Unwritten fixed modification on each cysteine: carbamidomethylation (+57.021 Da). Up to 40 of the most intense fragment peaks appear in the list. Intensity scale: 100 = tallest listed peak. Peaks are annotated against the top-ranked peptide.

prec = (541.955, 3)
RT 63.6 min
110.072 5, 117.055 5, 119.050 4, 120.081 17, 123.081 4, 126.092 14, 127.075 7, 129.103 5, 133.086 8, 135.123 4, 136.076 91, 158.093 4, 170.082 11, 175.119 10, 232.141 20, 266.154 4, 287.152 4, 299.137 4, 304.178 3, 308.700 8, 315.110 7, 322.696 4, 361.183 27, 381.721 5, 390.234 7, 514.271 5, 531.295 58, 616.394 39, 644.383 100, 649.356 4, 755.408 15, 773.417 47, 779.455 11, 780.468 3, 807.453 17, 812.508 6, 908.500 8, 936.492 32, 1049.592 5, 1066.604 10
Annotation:
644.383: b5
136.076: Y immonium
531.295: b4
616.394: a5
936.492: b7
361.183: y3
232.141: y2
807.453: b6
120.081: F immonium
779.455: a6
175.119: y1
908.500: a7
1049.592: b8
514.271: b4-NH3
266.154: b4^2
287.152: b2-NH3
158.093: y1-NH3
322.696: b5^2
304.178: b2
Match: FRLNLYELK[Malonyl]EGR
Conf.: 0.99
Not ruled out: none
Modified residues: malonylation on K9; Formula: C73H114N20O22; Monoisotopic mass: 1622.8417 Da; Bonds covered: 9 of 11; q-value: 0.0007; Organism: Mus musculus; Neutral mass: 1622.843 Da; Order taken from the database: F1-R2, L3-N4

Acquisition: The sample derives from Mus musculus. Experimental condition: material: liver; genotype: Acsf3 knockdown (sh-Acsf3); time: 21 hour; extract: anti-malonyl-lysine antibody enrichment; spike-in: heavy SILAC liver reference mix. Cleaved with trypsin. The peptide ions were fragmented by HCD; the mass spectrometer was Orbitrap Exploris 480.